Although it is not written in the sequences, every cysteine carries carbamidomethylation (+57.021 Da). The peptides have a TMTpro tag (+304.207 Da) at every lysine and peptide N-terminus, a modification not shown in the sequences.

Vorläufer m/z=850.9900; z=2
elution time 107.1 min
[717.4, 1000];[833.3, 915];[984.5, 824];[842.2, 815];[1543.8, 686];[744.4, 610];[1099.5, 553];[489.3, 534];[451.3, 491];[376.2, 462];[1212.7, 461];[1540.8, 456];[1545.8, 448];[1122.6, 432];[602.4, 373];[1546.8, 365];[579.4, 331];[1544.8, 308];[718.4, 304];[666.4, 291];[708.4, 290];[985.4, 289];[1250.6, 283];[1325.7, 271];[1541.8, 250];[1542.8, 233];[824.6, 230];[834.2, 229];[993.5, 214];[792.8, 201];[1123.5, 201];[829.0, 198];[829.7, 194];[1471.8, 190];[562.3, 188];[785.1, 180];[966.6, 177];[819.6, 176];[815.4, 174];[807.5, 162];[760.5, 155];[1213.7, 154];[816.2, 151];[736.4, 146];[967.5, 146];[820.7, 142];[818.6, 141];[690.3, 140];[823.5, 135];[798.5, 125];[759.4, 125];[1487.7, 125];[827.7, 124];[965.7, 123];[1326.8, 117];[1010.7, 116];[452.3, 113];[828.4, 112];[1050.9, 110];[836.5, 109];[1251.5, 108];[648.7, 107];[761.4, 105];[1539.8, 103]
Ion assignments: 451.3 = y1 +K; 579.4 = y2 +Q; 708.4 = y3 +E; 984.5 = y5 +EF; 1099.5 = y6 +D; 1212.7 = y7 +I; 1325.7 = y8 +I; 376.2 = b1 +A; 489.3 = b2 +I; 602.4 = b3 +I; 717.4 = b4 +D; 993.5 = b6 +EF; 1122.6 = b7 +E; 1250.6 = b8 +Q; 562.3 = y2-NH3; 690.3 = y3-H2O; 842.2 = prec-H2O(2+); 452.3 = y1 iso1; 718.4 = b4 iso1; 985.4 = y5 iso1; 1123.5 = b7 iso1; 1213.7 = y7 iso1; 1251.5 = b8 iso1; 1326.8 = y8 iso1
Peptide: AIIDEFEQK (firm, 99%)
Chemical formula: C65[13C]14H127N13[15N]4O23
Error: +0.7 ppm
Matched intensity: 50%
Bonds covered: 7 of 8
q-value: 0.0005
Source protein: Condensin complex subunit 1 (NCAPD2, Q15021)
Protein positions: 1280-1288
Taxon: Homo sapiens
Precursor neutral mass: 1699.965 Da

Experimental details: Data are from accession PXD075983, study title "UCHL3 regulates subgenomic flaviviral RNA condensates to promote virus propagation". The sample material stems from Homo sapiens. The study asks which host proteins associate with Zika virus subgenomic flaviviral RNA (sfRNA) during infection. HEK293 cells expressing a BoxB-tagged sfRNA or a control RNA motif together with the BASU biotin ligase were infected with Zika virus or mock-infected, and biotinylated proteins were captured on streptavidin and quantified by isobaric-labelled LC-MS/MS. Experimental condition: strain: HEK293; material: streptavidin pulldown of cell lysate; extract: biotinylated proteins (BASU proximity labelling, streptavidin enrichment); mixed conditions: ZIKV sfRNA-BoxB or control RNA motif, Zika virus or mock infection. Protease: trypsin. Acquired on Q Exactive HF with CID. Expect fragment mass errors of up to 0.5 m/z.